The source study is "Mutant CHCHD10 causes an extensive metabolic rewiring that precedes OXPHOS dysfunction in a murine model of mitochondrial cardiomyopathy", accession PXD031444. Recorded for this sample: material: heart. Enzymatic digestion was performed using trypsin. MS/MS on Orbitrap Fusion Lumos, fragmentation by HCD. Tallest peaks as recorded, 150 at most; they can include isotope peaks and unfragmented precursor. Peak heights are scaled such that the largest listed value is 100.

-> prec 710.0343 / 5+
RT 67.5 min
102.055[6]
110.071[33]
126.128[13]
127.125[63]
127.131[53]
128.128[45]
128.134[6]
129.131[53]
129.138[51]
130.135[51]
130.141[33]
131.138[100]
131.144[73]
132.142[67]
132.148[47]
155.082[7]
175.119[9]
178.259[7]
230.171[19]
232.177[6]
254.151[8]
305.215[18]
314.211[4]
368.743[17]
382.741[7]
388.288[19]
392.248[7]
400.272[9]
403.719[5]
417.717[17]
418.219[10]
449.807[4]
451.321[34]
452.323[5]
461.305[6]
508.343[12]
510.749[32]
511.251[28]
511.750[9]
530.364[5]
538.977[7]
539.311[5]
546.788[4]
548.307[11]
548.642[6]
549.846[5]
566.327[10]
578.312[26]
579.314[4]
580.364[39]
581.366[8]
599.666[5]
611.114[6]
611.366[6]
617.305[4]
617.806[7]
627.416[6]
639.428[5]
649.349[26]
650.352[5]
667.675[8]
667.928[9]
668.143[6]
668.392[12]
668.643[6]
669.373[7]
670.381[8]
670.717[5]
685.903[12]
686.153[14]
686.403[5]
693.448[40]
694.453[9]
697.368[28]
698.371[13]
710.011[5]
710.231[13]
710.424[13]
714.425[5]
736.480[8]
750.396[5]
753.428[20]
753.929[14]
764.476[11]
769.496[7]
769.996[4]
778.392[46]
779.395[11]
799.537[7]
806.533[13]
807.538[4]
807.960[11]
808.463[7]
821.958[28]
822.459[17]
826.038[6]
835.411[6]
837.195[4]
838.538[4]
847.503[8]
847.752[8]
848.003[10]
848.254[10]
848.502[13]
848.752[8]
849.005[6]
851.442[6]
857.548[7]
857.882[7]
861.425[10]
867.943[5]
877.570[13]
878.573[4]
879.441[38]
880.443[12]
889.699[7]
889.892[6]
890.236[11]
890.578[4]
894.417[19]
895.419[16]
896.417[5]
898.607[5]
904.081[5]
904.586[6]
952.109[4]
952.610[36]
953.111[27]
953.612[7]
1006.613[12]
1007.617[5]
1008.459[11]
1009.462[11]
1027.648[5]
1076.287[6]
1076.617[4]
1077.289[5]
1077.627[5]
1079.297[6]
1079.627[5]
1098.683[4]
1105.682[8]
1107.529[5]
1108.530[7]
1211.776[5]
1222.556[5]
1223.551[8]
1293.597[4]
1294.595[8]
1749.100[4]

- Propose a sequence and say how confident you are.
  (tmtpro)-SGEAETPPK(tmtpro)HPGVLK(tmtpro)VEAILEK(tmtpro) (prob. 0.90)

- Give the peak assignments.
  immonium E (102.055), immonium H (110.071), reporter ion (126.128), reporter ion (127.125), reporter ion (127.131), reporter ion (128.128), reporter ion (128.134), reporter ion (129.131), reporter ion (129.138), reporter ion (130.135), reporter ion (130.141), reporter ion (131.138), reporter ion (131.144), reporter ion (132.142), reporter ion (132.148), internal PG (155.082), internal PGV (254.151), cleaved tag (305.215), b1 (392.248), y1 (451.321), y1 13C (452.323), internal PK(tmtpro) (530.364), b10+++ (548.307), b10+++ 13C (548.642), b3 (578.312), b3 13C (579.314), y2 (580.364), y2 13C (581.366), b12+++ (599.666), internal PPK(tmtpro) (627.416), b4 (649.349), b4 13C (650.352), b14+++ (670.381), b14+++ 13C (670.717), y3 (693.448), y3 13C (694.453), a5 (750.396), b9++ (753.428), b9++ 13C (753.929), internal PPK(tmtpro)H (764.476), y8++ (769.496), y8++ 13C (769.996), b5 (778.392), b5 13C (779.395), internal PGVLK(tmtpro) (799.537), y4 (806.533), y4 13C (807.538), b10++ (821.958), b10++ 13C (822.459), y9++ (826.038), b16+++ (847.503), a6 (851.442), y15+++ (857.548), y15+++ 13C (857.882), b6-H2O (861.425), y5 (877.570), y5 13C (878.573), b6 (879.441), b6 13C (880.443), y16+++ (889.892), internal PGVLK(tmtpro)V (898.607), y11++ (904.081), y11++ 13C (904.586), y12++ (952.610), y12++ 13C (953.111), y12++ 13C2 (953.612), y6 (1006.613), y6 13C (1007.617), y7 (1105.682)
Likely also present: (tmtpro)-FGGMHADVNPFQTMDR [z=3] - y1 (175.119), b3 (566.327), b4 (697.368), y7 (894.417), y8 (1008.459), y9 (1107.529), y10 (1222.556), y11 (1293.597)